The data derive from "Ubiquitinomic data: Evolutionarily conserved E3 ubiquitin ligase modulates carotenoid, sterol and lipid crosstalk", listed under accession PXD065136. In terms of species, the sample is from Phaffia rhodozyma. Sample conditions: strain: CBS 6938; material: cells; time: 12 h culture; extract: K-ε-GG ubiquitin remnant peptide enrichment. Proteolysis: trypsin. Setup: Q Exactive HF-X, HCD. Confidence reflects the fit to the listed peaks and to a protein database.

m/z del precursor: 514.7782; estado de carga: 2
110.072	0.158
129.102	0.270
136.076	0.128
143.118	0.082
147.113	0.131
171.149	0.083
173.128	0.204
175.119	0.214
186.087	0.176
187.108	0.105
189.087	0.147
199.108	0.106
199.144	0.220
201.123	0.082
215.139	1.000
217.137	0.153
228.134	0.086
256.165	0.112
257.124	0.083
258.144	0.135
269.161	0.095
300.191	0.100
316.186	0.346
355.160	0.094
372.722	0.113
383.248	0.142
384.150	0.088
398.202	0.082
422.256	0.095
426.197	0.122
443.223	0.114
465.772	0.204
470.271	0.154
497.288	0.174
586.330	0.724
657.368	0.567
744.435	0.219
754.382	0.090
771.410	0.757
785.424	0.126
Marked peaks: 175.119: y1 | 586.330: y6 | 657.368: y7 | 771.410: y8 | 258.144: b3 | 443.223: b5 | 497.288: y5-H2O | 754.382: y8-NH3 | 355.160: b4-NH3 | 426.197: b5-NH3 | 257.124: int. NAA
Match: SGINAAPSVGR 0.90
Elemental formula: C42H73N15O15 | Calculated mass: 1027.5411 Da | Bonds covered: 4 of 10 | Species: Phaffia rhodozyma | Precursor neutral mass: 1027.542 Da | Residues whose order the peaks leave open: S1-I3, A6-G10